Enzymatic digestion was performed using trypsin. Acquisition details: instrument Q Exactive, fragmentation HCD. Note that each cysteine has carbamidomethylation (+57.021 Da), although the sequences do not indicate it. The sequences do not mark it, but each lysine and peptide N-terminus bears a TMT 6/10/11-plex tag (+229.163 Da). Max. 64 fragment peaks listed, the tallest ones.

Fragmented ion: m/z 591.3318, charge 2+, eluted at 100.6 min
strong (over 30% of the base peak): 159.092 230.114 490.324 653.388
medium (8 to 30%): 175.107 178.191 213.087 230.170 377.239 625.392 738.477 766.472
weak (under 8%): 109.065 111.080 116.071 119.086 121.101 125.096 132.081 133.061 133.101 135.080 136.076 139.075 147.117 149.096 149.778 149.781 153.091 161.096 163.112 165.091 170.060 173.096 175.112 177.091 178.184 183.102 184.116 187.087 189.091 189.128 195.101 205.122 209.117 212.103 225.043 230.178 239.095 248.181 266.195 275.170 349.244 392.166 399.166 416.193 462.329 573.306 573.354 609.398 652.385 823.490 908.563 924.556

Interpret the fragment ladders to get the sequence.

Precursor: m/z 591.3318; charge: 2+; neutral mass: 1180.649 Da.

From a start of water plus a proton (19.018), the y ions read from the C-terminal end:
y1 133.061: +114.043 = N
y2 230.114: +97.053 = P
y3 416.193: +186.079 = W
Between the last y ion and the whole peptide (MH+): 765.46 = an unread stretch

With a proton (1.007) as the starting point, the b ladder from the N-terminus reads:
b1 377.239: +376.232 = F with the terminal +229.16
b2 490.324: +113.085 = L/I
b3 653.388: +163.064 = Y
b4 766.472: +113.084 = L/I
How far from the last b ion to MH+ minus water? 397.17 = an unread stretch

The match is the peptide FLYIWPN. Its calculated mass is 1180.648 Da. These steps cannot tell L from I.

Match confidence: near certain, 98%
Assignments:
133.061 → y1
136.076 → immonium Y
159.092 → immonium W
212.103 → y2-H2O
213.087 → y2-NH3
230.114 → y2
230.170 → tag ion
349.244 → a1
377.239 → b1
399.166 → y3-NH3
416.193 → y3
462.329 → a2
490.324 → b2
625.392 → a3
653.388 → b3
738.477 → a4
766.472 → b4